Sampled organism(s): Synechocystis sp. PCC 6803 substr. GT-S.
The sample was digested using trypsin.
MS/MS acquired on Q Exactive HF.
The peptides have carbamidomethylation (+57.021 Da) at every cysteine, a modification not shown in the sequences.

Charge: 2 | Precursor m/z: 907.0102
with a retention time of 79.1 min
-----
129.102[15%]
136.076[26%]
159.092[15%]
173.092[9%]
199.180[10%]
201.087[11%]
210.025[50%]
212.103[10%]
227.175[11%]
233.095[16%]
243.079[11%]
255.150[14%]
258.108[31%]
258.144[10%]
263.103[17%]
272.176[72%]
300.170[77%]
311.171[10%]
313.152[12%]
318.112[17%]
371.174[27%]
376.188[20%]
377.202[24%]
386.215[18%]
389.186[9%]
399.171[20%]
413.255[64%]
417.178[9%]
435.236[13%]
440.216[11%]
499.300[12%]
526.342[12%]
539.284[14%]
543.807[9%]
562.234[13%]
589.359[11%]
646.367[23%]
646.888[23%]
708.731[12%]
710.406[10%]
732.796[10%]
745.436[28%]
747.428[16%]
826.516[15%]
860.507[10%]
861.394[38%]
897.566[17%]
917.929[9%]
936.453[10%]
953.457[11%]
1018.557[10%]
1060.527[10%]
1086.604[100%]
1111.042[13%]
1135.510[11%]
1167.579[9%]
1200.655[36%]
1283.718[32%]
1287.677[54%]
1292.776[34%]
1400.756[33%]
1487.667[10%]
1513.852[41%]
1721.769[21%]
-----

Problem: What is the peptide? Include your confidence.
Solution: WILLSNPELSALVTEK [secure, 99%]

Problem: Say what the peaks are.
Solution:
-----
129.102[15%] y1-H2O
136.076[26%] ?
159.092[15%] imm W
173.092[9%] ?
199.180[10%] internal-IL-CO
201.087[11%] ?
210.025[50%] ?
212.103[10%] internal-NP
227.175[11%] internal-IL
233.095[16%] ?
243.079[11%] ?
255.150[14%] ?
258.108[31%] ?
258.144[10%] y2-H2O
263.103[17%] ?
272.176[72%] a2
300.170[77%] b2
311.171[10%] ?
313.152[12%] ?
318.112[17%] ?
371.174[27%] ?
376.188[20%] ?
377.202[24%] y3
386.215[18%] ?
389.186[9%] ?
399.171[20%] ?
413.255[64%] b3
417.178[9%] ?
435.236[13%] ?
440.216[11%] ?
499.300[12%] ?
526.342[12%] b4
539.284[14%] ?
543.807[9%] y10 2+
562.234[13%] ?
589.359[11%] y5
646.367[23%] ?
646.888[23%] ?
708.731[12%] ?
710.406[10%] ?
732.796[10%] ?
745.436[28%] ?
747.428[16%] y7
826.516[15%] ?
860.507[10%] y8
861.394[38%] ?
897.566[17%] ?
917.929[9%] ?
936.453[10%] ?
953.457[11%] ?
1018.557[10%] ?
1060.527[10%] ?
1086.604[100%] y10
1111.042[13%] ?
1135.510[11%] ?
1167.579[9%] ?
1200.655[36%] y11
1283.718[32%] ?
1287.677[54%] y12
1292.776[34%] ?
1400.756[33%] y13
1487.667[10%] ?
1513.852[41%] y14
1721.769[21%] ?
-----

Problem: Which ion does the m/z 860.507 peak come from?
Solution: m/z 860.507 = y8; the last 8 residues (LSALVTEK), charge 1+.

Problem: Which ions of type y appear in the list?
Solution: y3, y5, y7, y8, y10, y11, y12, y13 and y14.

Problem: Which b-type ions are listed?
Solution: b2, b3 and b4.